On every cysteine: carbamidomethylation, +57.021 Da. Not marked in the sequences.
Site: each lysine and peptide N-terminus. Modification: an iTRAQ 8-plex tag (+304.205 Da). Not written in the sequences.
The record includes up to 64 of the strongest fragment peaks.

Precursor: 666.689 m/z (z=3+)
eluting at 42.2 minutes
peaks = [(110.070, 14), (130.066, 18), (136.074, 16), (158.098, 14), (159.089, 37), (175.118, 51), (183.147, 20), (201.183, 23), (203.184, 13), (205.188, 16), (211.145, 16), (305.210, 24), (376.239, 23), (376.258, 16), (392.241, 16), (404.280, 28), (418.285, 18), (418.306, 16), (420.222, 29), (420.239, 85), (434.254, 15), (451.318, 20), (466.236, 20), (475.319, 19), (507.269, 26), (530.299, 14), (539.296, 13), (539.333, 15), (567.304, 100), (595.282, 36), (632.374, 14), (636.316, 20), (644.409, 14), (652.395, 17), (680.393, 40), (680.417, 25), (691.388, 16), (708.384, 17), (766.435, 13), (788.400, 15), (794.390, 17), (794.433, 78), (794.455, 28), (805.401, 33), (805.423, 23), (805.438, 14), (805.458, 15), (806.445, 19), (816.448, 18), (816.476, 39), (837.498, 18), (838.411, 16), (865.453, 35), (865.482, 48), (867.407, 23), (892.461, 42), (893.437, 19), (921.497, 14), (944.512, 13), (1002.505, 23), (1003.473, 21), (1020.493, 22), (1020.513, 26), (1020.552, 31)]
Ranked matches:
1. DFLNALQSPIEYQR 0.99
Intensity explained: 44%
From protein: non-specific serine/threonine protein kinase (KALRN, A0ABI7ZB44)
Interpreted peaks: 175.118 = y1, 466.236 = y3, 595.282 = y4, 805.423 = y6, 892.461 = y7, 1020.513 = y8, 420.239 = b1, 567.304 = b2, 680.393 = b3, 794.433 = b4, 865.482 = b5, 788.400 = y6-17, 1002.505 = y8-18, 1003.473 = y8-17, 392.241 = a1, 652.395 = a3, 766.435 = a4, 211.145 = internal-PI, 136.074 = imm Y, 305.210 = tag ion

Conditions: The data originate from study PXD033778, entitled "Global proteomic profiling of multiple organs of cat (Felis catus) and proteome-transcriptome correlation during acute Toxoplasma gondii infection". Sample origin: Felis catus. Enzyme used for proteolysis: trypsin. Which instrument? TripleTOF 5600.